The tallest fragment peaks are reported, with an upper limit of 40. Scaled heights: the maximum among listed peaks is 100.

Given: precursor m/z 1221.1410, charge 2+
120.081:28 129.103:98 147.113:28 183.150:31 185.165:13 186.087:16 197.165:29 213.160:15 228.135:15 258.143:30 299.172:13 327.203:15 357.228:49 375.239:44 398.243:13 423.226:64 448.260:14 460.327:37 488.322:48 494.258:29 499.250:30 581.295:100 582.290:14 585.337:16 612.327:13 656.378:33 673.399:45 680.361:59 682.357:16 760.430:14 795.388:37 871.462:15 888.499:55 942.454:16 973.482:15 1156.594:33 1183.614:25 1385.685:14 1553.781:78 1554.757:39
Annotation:
mz,ion
147.113,y1 +K
423.226,y3 +FE
494.258,y4 +A
581.295,y5 +S
680.361,y6 +V
795.388,y7 +D
942.454,y8 +F
1183.614,y10 +KI
1385.685,y12 +SD
1553.781,y14 +PA
375.239,b3 +KFV
488.322,b4 +I
673.399,b6 +NA
760.430,b7 +S
888.499,b8 +Q
129.103,y1-H2O
258.143,y2-H2O
357.228,b3-H2O
585.337,b5-NH3
656.378,b6-NH3
871.462,b8-NH3
460.327,a4
185.165,int(VI-CO)
186.087,int(NA)
213.160,int(VI)
228.135,int(IN)
299.172,int(INA)
327.203,int(VIN)
499.250,int(PASDK)
120.081,immonium F
Match: KFVINASQPASDKIFDVSAFEK (99%)
Modifications: none
Formula: C112H173N27O34
Matched intensity: 83%
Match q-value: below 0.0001
Protein: 60S ribosomal protein L22 (NCU06661, Q1K6Z3)
Protein positions: 19-40
Protein's organism: Neurospora crassa
Stretches of unproven order: K1-V3, N5-A6, P9-A10, S11-D12, K13-I14, F20-E21

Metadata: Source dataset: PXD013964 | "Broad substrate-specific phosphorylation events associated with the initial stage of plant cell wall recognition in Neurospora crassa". The sample derives from Neurospora crassa. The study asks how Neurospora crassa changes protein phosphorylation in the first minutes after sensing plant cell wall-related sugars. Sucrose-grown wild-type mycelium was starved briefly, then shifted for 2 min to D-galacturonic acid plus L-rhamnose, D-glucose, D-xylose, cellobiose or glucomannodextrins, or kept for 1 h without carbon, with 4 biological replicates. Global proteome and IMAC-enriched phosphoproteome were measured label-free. Sample conditions: strain: FGSC 2489; genotype: wild type; medium: Vogel's salts, pre-grown on 2% sucrose; treatment: cellobiose; dose: 0.5%; time: 2 minute. Proteins were subjected to digestion with trypsin. Spectra from Q Exactive.